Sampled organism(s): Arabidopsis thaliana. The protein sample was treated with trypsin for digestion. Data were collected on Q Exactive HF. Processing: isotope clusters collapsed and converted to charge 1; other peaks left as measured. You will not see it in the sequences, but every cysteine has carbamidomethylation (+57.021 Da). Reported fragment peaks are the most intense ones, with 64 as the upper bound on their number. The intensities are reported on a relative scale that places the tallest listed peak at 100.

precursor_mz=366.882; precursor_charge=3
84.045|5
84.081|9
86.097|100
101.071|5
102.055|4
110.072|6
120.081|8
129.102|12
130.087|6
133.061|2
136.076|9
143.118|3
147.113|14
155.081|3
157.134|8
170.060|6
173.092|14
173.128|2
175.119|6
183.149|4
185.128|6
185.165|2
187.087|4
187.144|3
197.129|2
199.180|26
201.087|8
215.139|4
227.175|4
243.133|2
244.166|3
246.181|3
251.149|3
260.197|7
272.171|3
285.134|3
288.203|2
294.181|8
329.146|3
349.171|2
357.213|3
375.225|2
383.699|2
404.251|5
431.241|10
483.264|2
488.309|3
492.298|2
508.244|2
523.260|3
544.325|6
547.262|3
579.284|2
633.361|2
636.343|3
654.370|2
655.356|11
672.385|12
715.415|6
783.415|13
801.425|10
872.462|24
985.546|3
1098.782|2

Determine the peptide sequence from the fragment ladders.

Precursor record: m/z 366.882 | charge 3+ | neutral mass 1097.624 Da.

y series, C-terminal residue first, counted from water plus a proton (19.018):
y1 147.113: +128.095 = K
y2 294.181: +147.068 = F
y3 431.241: +137.060 = H
y4 544.325: +113.084 = L/I
y5 672.385: +128.060 = Q
y6 801.425: +129.040 = E
y7 872.462: +71.037 = A
y8 985.546: +113.084 = L/I
End of the y ladder to MH+: 113.09 = L/I

Match = IIAEQLHFK, mass (calc.) = 1097.623 Da. The ladders do not distinguish L from I.

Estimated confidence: confident
Labelled peaks: immonium E-H2O = 84.045 | immonium K-NH3 = 84.081 | immonium L/I = 86.097 | immonium Q = 101.071 | immonium E = 102.055 | immonium H = 110.072 | immonium F = 120.081 | y1-H2O = 129.102 | y1-NH3 = 130.087 | y1 = 147.113 | internal IA-CO = 157.134 | internal AE-CO = 173.092 | internal IA = 185.128 | a2 = 199.180 | internal AE = 201.087 | b2 = 227.175 | internal LH = 251.149 | internal HF = 285.134 | y2 = 294.181 | internal AEQ = 329.146 | y3 = 431.241 | y4 = 544.325 | y5-NH3 = 655.356 | y5 = 672.385 | y6-H2O = 783.415 | y6 = 801.425 | y7 = 872.462 | y8 = 985.546